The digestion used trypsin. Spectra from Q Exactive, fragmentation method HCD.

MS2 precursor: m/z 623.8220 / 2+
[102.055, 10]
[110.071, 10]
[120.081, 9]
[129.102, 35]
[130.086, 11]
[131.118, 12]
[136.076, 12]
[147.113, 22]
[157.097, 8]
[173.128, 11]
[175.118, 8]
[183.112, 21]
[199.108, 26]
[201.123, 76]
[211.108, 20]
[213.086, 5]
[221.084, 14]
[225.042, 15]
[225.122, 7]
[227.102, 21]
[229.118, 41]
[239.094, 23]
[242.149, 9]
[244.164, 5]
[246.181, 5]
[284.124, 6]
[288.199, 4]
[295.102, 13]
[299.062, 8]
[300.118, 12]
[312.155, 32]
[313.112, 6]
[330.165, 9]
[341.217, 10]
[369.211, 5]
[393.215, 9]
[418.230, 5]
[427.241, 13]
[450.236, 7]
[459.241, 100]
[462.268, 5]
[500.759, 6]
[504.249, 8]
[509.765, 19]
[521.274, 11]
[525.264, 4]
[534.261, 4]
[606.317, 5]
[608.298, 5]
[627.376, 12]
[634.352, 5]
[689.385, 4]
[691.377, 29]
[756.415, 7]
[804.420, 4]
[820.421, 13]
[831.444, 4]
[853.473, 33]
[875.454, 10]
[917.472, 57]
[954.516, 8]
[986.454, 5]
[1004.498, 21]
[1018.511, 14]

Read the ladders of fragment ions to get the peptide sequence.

Precursor m/z 623.8220 at 2+ works out to 1245.629 Da neutral mass.

y series (read from the C-terminus; start 19.018, water plus a proton):
y1 147.113: +128.095 = K
y2 246.181: +99.068 = V
y3 393.215: +147.034 = M(+15.99)
y4 521.274: +128.059 = Q
y5 634.352: +113.078 = L/I
y6 691.377: +57.025 = G
y7 820.421: +129.044 = E
y8 917.472: +97.051 = P
y9 1018.511: +101.039 = T
Interval from the last y ion to the full peptide (MH+): 228.13 = possibly D + L/I, or E + V

b ladder, starting at 1.007 for a proton, read from the N-terminus:
b2 229.118: +228.111 = possibly D + L/I, or E + V, or M + P
b3 330.165: +101.047 = T

From these steps alone: {228.111}TPEGLQM(+15.99)VK. I and L are not distinguished.

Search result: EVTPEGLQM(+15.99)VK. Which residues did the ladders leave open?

228.111 Da is EV, whose residues add up to 228.111.
Peptide mass: 1245.627 Da (calculated).

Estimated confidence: very strong, 99%
Labelled peaks: 102.06 a1 | 129.10 y1-H2O | 130.09 y1-NH3 | 147.11 y1 | 199.11 int(TP) | 201.12 a2 | 211.11 b2-H2O | 227.10 int(PE) | 229.12 b2 | 242.15 int(LQ) | 246.18 y2 | 284.12 int(PEG) | 312.16 b3-H2O | 330.17 b3 | 393.22 y3 | 427.24 y8-CH4SO 2+ | 450.24 y8-H2O 2+ | 459.24 y8 2+ | 500.76 y9-H2O 2+ | 504.25 y4-NH3 | 509.77 y9 2+ | 521.27 y4 | 525.26 int(PEGLQ) | 627.38 y6-CH4SO | 634.35 y5 | 691.38 y6 | 820.42 y7 | 853.47 y8-CH4SO | 917.47 y8 | 1018.51 y9